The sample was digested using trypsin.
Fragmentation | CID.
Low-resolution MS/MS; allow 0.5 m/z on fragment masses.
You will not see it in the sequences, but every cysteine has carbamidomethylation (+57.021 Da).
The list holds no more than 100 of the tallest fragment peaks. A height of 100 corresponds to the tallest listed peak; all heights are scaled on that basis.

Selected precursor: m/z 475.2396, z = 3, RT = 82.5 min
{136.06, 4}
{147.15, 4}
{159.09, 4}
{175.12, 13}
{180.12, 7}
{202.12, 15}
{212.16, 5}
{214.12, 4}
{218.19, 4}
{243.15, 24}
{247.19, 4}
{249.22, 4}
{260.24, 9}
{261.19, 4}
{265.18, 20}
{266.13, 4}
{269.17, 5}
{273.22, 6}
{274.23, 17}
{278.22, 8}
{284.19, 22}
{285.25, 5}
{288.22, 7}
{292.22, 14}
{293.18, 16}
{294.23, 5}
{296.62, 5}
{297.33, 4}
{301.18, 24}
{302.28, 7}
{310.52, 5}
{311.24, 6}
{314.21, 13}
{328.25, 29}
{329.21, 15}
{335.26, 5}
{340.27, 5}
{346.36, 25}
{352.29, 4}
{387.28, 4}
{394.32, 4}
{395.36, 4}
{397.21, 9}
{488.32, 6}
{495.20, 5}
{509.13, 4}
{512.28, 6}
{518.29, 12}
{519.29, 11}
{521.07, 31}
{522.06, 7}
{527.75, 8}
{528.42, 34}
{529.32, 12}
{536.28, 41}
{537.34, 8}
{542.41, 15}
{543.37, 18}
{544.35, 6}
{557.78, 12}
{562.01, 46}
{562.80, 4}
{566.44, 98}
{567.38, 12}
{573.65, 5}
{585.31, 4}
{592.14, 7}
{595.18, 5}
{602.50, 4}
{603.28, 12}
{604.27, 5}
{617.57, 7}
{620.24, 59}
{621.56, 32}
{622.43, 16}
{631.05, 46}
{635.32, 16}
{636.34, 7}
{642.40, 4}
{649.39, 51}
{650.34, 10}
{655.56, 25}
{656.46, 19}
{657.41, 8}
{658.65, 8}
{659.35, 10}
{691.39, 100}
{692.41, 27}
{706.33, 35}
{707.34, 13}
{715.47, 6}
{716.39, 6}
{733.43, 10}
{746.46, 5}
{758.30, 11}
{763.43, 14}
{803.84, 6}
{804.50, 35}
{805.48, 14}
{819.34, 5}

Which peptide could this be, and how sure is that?
YENNVLYIHMK, 99%

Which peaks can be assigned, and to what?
{"y1": 147.15, "y2": 278.22, "y4": 528.42, "y5": 691.39, "y5 2+": 346.36, "y6": 804.50, "y9 2+": 566.44, "y10 2+": 631.05, "b2": 293.18, "b5": 620.24, "b6": 733.43, "y3-H2O": 397.21, "a2": 265.18, "y4 13C": 529.32, "y5 13C": 692.41, "y6 13C": 805.48}

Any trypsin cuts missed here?
No.

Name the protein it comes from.
NifU related protein (Bd2341, Q6MKP7, Bdellovibrio bacteriovorus), residues 142 to 152.

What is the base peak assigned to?
Peak m/z 691.39 -> y5: the last 5 residues (YIHMK), charge 1+.

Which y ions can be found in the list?
y1, y2, y4, y5, y6, y9 and y10.